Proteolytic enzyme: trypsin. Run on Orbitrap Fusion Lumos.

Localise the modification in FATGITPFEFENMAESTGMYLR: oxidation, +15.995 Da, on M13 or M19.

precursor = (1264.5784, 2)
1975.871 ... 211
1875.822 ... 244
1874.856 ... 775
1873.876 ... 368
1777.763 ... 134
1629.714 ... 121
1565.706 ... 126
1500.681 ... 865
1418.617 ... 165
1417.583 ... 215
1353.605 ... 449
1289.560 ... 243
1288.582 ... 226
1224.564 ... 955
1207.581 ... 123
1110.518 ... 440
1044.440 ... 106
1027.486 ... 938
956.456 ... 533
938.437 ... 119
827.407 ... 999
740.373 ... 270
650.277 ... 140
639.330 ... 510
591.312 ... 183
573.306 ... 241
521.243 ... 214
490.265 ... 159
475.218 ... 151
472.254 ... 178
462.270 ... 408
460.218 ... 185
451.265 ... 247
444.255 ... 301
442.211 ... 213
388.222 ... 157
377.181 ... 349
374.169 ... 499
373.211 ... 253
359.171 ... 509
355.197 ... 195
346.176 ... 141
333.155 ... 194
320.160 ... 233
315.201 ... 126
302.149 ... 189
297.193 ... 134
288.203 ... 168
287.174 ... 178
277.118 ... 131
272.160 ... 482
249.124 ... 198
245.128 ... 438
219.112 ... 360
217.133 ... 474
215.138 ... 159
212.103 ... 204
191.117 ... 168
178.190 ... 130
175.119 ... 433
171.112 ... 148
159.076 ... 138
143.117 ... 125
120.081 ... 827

There is a fit between y7 at 827.407, y8 at 956.456 and y9 at 1027.486 and M13, and none between y7 at 827.407, y8 at 956.456 and y9 at 1027.486 and M19. Answer: M13 (FATGITPFEFENM(+15.99)AESTGMYLR).

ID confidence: 0.99
Fragment assignments:
  175.119 y1
  288.203 y2
  451.265 y3
  639.330 y5
  740.373 y6
  827.407 y7
  956.456 y8
  1027.486 y9
  219.112 b2
  320.160 b3
  377.181 b4
  490.265 b5
  591.312 b6
  938.437 y8-H2O
  1110.518 y10-CH4SO
  1224.564 y11-CH4SO
  1353.605 y12-CH4SO
  1500.681 y13-CH4SO
  1629.714 y14-CH4SO
  302.149 b3-H2O
  359.171 b4-H2O
  472.254 b5-H2O
  573.306 b6-H2O
  191.117 a2
  462.270 a5
  143.117 internal GI-CO
  159.076 internal TG
  171.112 internal GI
  215.138 internal IT
  217.133 internal PF-CO
  245.128 internal PF
  249.124 internal FE-CO
  272.160 internal TGI
  277.118 internal FE
  346.176 internal TPF
  374.169 internal PFE
  475.218 internal TPFE
  521.243 internal PFEF
  650.277 internal PFEFE
  120.081 imm. F